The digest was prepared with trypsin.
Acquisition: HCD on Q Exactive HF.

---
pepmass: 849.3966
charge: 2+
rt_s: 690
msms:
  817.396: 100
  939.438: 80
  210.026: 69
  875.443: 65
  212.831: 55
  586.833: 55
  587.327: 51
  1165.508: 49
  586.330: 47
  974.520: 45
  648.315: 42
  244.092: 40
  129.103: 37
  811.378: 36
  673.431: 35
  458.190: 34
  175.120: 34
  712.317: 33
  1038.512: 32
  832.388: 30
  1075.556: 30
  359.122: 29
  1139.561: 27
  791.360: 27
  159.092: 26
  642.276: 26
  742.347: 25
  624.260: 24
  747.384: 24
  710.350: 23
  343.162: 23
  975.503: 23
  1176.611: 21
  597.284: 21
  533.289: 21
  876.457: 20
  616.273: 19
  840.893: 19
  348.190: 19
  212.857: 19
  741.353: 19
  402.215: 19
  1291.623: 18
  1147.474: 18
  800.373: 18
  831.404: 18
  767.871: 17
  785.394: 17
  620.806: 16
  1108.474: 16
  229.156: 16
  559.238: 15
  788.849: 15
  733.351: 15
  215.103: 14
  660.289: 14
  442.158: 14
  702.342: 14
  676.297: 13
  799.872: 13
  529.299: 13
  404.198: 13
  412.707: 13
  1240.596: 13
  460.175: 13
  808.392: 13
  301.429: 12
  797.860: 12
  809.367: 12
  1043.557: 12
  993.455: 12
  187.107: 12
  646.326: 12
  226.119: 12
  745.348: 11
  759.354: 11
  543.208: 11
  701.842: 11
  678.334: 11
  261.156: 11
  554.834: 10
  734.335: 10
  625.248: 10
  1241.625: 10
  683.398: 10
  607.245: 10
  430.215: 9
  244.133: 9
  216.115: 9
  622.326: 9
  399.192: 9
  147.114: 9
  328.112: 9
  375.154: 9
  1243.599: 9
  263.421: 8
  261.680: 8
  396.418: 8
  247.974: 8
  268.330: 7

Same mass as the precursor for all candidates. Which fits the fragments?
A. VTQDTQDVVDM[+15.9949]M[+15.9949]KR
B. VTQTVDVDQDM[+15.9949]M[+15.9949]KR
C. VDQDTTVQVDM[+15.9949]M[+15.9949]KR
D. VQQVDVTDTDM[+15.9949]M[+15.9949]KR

The answer is VDQDTTVQVDM[+15.9949]M[+15.9949]KR, option C.

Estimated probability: 99%
Marked peaks: 817.396 is precursor-CH4SO^2, 939.438 is y7, 875.443 is y7-CH4SO, 648.315 is y5-CH4SO, 811.378 is y6, 458.190 is b4, 175.120 is y1, 712.317 is y5, 1038.512 is y8, 1075.556 is y9-CH4SO, 359.122 is int. DQD, 1139.561 is y9, 791.360 is y13-NH3^2, 642.276 is b6-H2O, 742.347 is y12^2, 747.384 is y6-CH4SO, 710.350 is y12-CH4SO^2, 343.162 is b3, 1176.611 is y10-CH4SO, 597.284 is y4, 533.289 is y4-CH4SO, 840.893 is precursor-NH3^2, 741.353 is b7-H2O, 800.373 is y13^2+i, 620.806 is y10^2, 559.238 is b5, 733.351 is y12-H2O^2, 215.103 is b2, 660.289 is b6, 799.872 is y13^2, 1240.596 is y10, 187.107 is a2, 759.354 is b7